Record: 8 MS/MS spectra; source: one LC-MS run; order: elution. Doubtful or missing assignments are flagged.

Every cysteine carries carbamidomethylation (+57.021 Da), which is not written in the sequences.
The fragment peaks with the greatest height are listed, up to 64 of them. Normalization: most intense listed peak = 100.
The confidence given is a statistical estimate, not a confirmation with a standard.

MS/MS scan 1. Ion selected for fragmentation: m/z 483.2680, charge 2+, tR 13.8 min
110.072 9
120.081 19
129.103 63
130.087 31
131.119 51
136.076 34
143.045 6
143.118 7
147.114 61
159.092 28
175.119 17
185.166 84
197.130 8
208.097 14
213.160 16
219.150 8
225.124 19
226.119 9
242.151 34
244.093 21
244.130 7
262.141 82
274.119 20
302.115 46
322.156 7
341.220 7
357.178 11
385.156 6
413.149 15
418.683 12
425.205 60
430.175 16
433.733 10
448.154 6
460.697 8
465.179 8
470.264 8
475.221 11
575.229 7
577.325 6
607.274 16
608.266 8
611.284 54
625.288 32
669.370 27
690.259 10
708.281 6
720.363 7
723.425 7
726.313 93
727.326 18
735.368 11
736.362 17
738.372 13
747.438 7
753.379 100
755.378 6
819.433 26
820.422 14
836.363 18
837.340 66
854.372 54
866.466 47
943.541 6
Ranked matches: {"VIQEIVDK and a sodium ion in place of a proton (+21.982 Da), position not fixed by the fragments": 0.90}
Observed mass: 964.521 Da
Peak identities:
y1-H2O: 129.103
y1-NH3: 130.087
y1: 147.114
a2: 185.166
b2: 213.160
b3: 341.220
y7++: 433.733
b4: 470.264
y6-H2O: 735.368
y6-NH3: 736.362
y6: 753.379
b7: 819.433
y7: 866.466

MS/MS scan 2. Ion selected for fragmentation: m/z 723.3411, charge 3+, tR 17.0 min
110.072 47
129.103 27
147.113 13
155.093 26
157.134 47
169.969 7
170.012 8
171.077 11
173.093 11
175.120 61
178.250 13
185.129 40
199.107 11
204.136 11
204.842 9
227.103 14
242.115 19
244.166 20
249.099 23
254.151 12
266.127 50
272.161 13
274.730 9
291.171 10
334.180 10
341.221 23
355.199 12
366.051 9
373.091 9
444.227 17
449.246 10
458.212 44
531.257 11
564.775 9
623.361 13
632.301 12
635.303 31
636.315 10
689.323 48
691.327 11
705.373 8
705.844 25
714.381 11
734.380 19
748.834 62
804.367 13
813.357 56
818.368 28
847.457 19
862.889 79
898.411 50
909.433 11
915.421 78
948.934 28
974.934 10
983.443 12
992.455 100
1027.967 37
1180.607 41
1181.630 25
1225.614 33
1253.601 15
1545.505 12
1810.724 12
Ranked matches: {"LASTAVESAGVSSAPEGTSPGDR, carrying a sodium ion in place of a proton (+21.982 Da) at an undetermined site": 0.90}
Observed mass: 2167.001 Da
Peak identities:
a2: 157.134
internal TA: 173.093
y1: 175.120
b2: 185.129
internal PE-CO: 199.107
internal PE: 227.103
internal SPG: 242.115
a3: 244.166
b3-H2O: 254.151
y5++: 266.127
b3: 272.161
b4-H2O: 355.199
y4: 444.227
y9++: 458.212
y5: 531.257
y6: 632.301
y7: 689.323
y17++: 813.357
y8: 818.368
y18++: 862.889
y19++: 898.411
b10: 909.433
y9: 915.421
y20++: 948.934
y21-H2O++: 983.443
y21++: 992.455
y22++: 1027.967
a14: 1225.614
b14: 1253.601

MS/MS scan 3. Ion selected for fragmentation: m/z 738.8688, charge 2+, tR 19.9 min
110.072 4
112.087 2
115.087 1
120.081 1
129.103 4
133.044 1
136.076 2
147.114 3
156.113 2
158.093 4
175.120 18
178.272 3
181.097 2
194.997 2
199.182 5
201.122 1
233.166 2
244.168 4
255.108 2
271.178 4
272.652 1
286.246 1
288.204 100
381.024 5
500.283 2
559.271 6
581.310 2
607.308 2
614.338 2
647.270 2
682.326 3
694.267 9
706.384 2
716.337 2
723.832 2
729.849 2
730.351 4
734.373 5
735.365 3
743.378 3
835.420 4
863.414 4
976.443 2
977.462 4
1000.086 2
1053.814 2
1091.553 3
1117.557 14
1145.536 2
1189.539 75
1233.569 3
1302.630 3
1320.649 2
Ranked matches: {"IIQEVEENPDLR and a sodium ion in place of a proton (+21.982 Da), position not fixed by the fragments": 0.90}
Observed mass: 1475.723 Da
Peak identities:
imm R-NH3: 112.087
y1-NH3: 158.093
y1: 175.120
a2: 199.182
y2-NH3: 271.178
y2: 288.204
y4: 500.283
y11++: 682.326
parent-NH3++: 730.351
b6: 734.373
y6: 743.378
a7: 835.420
b7: 863.414
b8: 977.462
b10: 1189.539
b11: 1302.630

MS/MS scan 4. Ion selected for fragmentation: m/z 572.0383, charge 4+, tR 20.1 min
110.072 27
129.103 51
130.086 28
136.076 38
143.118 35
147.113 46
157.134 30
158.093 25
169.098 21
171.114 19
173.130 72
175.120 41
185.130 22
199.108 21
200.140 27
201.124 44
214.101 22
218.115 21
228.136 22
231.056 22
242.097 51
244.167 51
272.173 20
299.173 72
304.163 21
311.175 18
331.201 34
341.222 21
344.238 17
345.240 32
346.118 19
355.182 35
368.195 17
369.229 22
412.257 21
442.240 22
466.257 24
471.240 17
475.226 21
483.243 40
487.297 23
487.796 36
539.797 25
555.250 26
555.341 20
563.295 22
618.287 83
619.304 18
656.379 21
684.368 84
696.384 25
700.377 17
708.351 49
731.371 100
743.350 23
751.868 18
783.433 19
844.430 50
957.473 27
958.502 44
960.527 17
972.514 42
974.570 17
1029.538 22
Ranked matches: {"SRPTLEVSPNVCHSNIYSPK": 0.90}
PTMs: only the fixed ones | Observed mass: 2284.124 Da
Peak identities:
imm H: 110.072
y1-H2O: 129.103
y1-NH3: 130.086
imm Y: 136.076
y1: 147.113
y2: 244.167
internal PNV: 311.175
y3: 331.201
b4: 442.240
a6: 656.379
b6: 684.368
y12++: 708.351
y13-NH3++: 743.350
y13++: 751.868
b7: 783.433

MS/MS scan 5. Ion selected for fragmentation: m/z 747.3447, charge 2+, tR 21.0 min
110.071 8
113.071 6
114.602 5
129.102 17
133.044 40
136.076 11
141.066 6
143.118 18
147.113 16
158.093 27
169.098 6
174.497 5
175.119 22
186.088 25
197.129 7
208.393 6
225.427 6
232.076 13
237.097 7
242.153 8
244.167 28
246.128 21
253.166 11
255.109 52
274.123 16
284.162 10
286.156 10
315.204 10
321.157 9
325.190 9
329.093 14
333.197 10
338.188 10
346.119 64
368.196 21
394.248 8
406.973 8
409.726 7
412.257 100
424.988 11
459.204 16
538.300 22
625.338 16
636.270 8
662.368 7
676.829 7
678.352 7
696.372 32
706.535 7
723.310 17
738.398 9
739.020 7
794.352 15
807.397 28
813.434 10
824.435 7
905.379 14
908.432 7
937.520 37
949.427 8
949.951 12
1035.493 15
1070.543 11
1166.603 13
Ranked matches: {"NACILQASGS[Phospho]PPAK": 0.98}
PTMs: phosphorylation on S10 | Observed mass: 1492.675 Da
Peak identities:
y1-H2O: 129.102
imm C(cam): 133.044
y1: 147.113
a2: 158.093
internal PA: 169.098
b2: 186.088
internal AC: 232.076
internal LQ: 242.153
internal CI-CO: 246.128
internal CI: 274.123
y3: 315.204
b3-NH3: 329.093
b3: 346.119
y4-H2O: 394.248
y4: 412.257
b4: 459.204
y6-H3PO4: 538.300
y7-H3PO4: 625.338
y6: 636.270
y8-H3PO4: 696.372
y7: 723.310
y8: 794.352
y9-H3PO4: 824.435
y9-NH3: 905.379
y10-H3PO4: 937.520
y10: 1035.493

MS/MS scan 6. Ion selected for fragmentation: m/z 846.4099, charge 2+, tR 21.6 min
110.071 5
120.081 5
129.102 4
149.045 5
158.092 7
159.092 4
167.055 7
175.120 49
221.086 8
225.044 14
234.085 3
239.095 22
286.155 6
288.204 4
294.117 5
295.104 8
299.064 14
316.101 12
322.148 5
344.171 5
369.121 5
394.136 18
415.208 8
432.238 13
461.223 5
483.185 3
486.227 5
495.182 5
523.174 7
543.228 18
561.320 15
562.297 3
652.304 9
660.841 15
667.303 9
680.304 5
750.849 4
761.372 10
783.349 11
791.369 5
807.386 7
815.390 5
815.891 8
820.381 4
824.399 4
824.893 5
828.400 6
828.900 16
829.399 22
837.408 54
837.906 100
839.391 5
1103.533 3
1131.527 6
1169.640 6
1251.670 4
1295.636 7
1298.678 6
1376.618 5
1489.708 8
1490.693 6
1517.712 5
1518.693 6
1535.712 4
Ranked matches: no confident match
Observed mass: 1690.805 Da

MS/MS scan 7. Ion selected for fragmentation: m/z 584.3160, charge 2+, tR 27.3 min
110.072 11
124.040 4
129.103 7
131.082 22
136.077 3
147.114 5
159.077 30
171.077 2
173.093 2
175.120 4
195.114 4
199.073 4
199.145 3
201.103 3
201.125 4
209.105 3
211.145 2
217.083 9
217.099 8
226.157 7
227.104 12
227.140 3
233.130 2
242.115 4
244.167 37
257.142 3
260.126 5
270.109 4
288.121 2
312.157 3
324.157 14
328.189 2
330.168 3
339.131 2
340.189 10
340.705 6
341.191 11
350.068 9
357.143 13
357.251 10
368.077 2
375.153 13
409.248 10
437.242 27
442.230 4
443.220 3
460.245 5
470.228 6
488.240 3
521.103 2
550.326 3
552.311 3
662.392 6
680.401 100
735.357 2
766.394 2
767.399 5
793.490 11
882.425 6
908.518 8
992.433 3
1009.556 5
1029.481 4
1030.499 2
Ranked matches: {"SATDLPPELPK": 0.99}
PTMs: none | Observed mass: 1166.617 Da
Peak identities:
y1-H2O: 129.103
a2: 131.082
y1: 147.114
b2: 159.077
internal AT: 173.093
internal PP: 195.114
internal TD-H2O: 199.073
internal LP: 211.145
internal TD: 217.083
y2-H2O: 226.157
internal PE: 227.104
y2-NH3: 227.140
b3-H2O: 242.115
y2: 244.167
b3: 260.126
internal ATD-H2O: 270.109
internal ATD: 288.121
internal TDL-H2O: 312.157
internal PPE: 324.157
internal TDL: 330.168
internal PEL: 340.189
y6++: 340.705
b4-H2O: 357.143
y3: 357.251
b4: 375.153
internal LPPE: 437.242
a5: 460.245
b5-H2O: 470.228
b5: 488.240
y6-H2O: 662.392
y6: 680.401
y7: 793.490
y8: 908.518
y9: 1009.556

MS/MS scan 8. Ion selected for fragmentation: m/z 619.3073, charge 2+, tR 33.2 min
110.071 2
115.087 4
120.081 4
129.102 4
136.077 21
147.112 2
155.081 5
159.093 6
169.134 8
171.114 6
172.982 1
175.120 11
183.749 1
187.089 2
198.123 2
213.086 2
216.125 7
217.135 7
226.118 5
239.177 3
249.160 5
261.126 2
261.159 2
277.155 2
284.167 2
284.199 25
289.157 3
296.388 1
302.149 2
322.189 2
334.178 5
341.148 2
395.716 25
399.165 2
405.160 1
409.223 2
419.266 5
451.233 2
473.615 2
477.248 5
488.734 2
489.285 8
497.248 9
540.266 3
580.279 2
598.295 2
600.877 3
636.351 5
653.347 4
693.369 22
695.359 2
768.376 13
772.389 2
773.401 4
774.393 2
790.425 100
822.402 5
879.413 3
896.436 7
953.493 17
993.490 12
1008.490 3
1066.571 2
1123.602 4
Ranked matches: {"LMPQDIMAYR": 0.99}
PTMs: none | Observed mass: 1236.600 Da
Peak identities:
imm Y: 136.077
y1: 175.120
a2: 217.135
internal PQD: 341.148
y3: 409.223
y8-NH3++: 488.734
y8++: 497.248
y4: 540.266
y5: 653.347
y6: 768.376
y7-NH3: 879.413
y7: 896.436
y8: 993.490

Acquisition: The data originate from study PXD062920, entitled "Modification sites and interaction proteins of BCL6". Taxonomy: Homo sapiens. Recorded for this sample: material: BCL6 immunocomplex gel band; extract: BCL6 immunoprecipitation, in-gel trypsin digest; treatment: bait: BCL6. Digestion: trypsin. Mass spectrometer: Orbitrap Fusion Lumos. Fragmentation method: HCD.